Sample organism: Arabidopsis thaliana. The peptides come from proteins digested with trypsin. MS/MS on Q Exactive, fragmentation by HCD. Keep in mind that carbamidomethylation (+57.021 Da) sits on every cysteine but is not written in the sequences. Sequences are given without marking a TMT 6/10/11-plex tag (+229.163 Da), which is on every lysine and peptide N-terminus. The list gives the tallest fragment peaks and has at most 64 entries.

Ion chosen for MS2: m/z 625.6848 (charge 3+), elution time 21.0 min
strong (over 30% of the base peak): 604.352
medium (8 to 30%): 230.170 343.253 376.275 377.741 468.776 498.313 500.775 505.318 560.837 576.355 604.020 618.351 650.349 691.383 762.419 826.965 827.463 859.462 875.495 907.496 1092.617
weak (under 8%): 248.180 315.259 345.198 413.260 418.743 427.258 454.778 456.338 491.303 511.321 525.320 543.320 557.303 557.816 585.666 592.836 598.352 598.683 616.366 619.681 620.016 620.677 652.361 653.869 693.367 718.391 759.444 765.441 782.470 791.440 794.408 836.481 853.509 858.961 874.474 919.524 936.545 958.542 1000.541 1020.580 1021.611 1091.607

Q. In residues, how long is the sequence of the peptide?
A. 13 residues.

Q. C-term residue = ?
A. K, that is, lysine.

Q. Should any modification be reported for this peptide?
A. Reportable modification: yes; oxidation on M7.

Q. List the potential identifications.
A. DRPAIAM(+15.99)IADAEK [almost certain]

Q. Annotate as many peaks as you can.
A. 230.170 is cleaved tag | 345.198 is b_1 | 376.275 is y_1 | 418.743 is b_6-NH3++ | 427.258 is b_6++ | 500.775 is b_7++ | 505.318 is y_2 | 576.355 is y_3 | 592.836 is b_9++ | 598.352 is b_3 | 604.352 is parent-CH4SO+++ | 619.681 is parent-H2O+++ | 620.016 is parent-H2O+++ 13C | 650.349 is b_10++ | 652.361 is b_4-NH3 | 691.383 is y_4 | 762.419 is y_5 | 765.441 is b_5-NH3 | 782.470 is b_5 | 836.481 is b_6-NH3 | 853.509 is b_6 | 875.495 is y_6 | 936.545 is b_7-CH4SO | 958.542 is y_7-CH4SO | 1000.541 is b_7